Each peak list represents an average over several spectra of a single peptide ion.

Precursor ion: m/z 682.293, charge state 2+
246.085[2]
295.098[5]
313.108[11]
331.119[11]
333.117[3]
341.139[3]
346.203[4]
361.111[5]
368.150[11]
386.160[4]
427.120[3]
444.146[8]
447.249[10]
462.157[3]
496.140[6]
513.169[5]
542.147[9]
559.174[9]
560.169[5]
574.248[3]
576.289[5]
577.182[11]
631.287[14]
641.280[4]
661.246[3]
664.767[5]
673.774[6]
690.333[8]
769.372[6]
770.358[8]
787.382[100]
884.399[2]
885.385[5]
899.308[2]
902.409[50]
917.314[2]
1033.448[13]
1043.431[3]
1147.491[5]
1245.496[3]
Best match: ESNMDPNETAQK
How sure: almost certain, 99%
Lower-ranked matches: none close
Formula: C53H86N16O24S; Matched intensity: 82%; Residues the ladder does not order: E1-S2, A10-K12
Peak assignments:
246.085[2] [internal NM]
295.098[5] [?]
313.108[11] [b3-H2O]
331.119[11] [b3]
333.117[3] [internal SNM]
341.139[3] [internal PNE]
346.203[4] [y3]
361.111[5] [internal NMD]
368.150[11] [?]
386.160[4] [?]
427.120[3] [?]
444.146[8] [b4-H2O]
447.249[10] [y4]
462.157[3] [b4]
496.140[6] [?]
513.169[5] [?]
542.147[9] [?]
559.174[9] [b5-H2O]
560.169[5] [b5-H2O isotope]
574.248[3] [y10^2]
576.289[5] [y5]
577.182[11] [b5]
631.287[14] [?]
641.280[4] [internal PNETAQ]
661.246[3] [?]
664.767[5] [?]
673.774[6] [precursor-NH3^2]
690.333[8] [y6]
769.372[6] [y7-H2O]
770.358[8] [y7-NH3]
787.382[100] [y7]
884.399[2] [y8-H2O]
885.385[5] [y8-NH3]
899.308[2] [b8-H2O]
902.409[50] [y8]
917.314[2] [b8]
1033.448[13] [y9]
1043.431[3] [?]
1147.491[5] [y10]
1245.496[3] [?]

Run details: Sample source (organism): Zea mays. MS2 fragmentation method: CID.